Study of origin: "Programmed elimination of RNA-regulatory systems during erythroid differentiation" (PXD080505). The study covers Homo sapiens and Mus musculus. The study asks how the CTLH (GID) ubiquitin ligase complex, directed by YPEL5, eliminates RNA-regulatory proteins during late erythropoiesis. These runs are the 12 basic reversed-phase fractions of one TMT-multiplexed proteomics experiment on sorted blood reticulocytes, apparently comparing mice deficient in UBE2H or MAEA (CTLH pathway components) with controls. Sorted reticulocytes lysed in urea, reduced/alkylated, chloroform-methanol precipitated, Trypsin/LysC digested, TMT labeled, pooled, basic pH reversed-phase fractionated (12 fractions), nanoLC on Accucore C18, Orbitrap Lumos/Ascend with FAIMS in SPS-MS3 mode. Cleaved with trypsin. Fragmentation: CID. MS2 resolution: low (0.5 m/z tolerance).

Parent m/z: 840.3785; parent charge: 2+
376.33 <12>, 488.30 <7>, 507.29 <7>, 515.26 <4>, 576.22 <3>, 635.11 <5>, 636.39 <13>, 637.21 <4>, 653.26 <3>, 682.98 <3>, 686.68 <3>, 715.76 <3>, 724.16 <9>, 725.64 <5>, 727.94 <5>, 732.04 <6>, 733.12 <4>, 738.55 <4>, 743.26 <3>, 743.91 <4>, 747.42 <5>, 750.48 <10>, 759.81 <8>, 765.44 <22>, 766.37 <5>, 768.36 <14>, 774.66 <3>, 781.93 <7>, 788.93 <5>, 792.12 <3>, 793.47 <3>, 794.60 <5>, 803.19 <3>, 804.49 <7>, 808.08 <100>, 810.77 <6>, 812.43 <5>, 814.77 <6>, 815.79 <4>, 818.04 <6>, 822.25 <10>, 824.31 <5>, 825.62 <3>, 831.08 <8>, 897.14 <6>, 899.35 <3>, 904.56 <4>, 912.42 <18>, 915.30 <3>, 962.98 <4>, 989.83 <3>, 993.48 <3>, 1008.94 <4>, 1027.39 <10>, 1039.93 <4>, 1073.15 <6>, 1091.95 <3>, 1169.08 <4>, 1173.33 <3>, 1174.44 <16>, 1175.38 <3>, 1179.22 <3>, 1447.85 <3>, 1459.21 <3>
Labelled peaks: 376.33 is y1+; 507.29 is y2+; 636.39 is y3+; 765.44 is y4+; 912.42 is y5+; 1027.39 is y6+; 1174.44 is y7+; 724.16 is y10++; 653.26 is b6+; 768.36 is b7+; 915.30 is b8+; 1173.33 is b10+; 747.42 is y4-H2O+; 488.30 is b5-H2O+; 635.11 is b6-H2O+; 750.48 is b7-H2O+; 637.21 is y3+ iso1; 766.37 is y4+ iso1; 1175.38 is y7+ iso1
Putative peptide: MTGSEFDFEEMK[+229.1629] (confidence 99%)
Modifications: a TMT 6/10/11-plex tag on K12 | Monoisotopic mass: 1678.7422 Da | Error: +0.2 ppm | Cleavages seen: 8 of 11 | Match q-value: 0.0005